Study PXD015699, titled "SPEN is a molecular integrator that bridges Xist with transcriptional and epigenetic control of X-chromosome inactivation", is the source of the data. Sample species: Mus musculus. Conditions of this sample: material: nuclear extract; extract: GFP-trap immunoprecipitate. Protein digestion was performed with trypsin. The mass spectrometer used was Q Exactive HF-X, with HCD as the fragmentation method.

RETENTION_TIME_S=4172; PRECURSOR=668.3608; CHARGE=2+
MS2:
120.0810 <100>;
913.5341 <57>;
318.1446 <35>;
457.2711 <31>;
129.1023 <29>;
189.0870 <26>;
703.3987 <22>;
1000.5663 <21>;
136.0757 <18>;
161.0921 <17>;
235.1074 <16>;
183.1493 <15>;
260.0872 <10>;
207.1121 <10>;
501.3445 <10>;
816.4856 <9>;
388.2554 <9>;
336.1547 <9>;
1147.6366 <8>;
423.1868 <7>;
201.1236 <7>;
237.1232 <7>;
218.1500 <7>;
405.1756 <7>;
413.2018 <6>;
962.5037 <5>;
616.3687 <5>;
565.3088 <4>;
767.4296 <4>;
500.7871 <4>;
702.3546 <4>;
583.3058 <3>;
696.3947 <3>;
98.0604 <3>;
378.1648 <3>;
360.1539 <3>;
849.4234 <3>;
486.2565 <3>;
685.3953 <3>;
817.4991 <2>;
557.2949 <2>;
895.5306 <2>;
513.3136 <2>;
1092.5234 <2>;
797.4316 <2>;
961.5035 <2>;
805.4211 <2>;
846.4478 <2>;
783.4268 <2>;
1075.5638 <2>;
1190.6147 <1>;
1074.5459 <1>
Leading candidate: STFSPISDLGLAK, probability 99%
Modified residues: none
Mass error: -0.8 ppm
Matched intensity: 81%
Bond coverage: 9 of 12
Neutral mass: 1334.707 Da
Order taken from the database: S1-T2, G10-L11, A12-K13
Peak assignments:
120.0810: imm. F
129.1023: y1-H2O
161.0921: a2
189.0870: b2
201.1236: y2-NH3
207.1121: internal FS-CO
218.1500: y2
235.1074: internal FS
318.1446: b3-H2O
336.1547: b3
388.2554: y4
405.1756: b4-H2O
413.2018: internal PISD
423.1868: b4
457.2711: y9(2+)
500.7871: y10(2+)
501.3445: y5
583.3058: internal PISDLG
616.3687: y6
703.3987: y7
816.4856: y8
895.5306: y9-H2O
913.5341: y9
1000.5663: y10
1147.6366: y11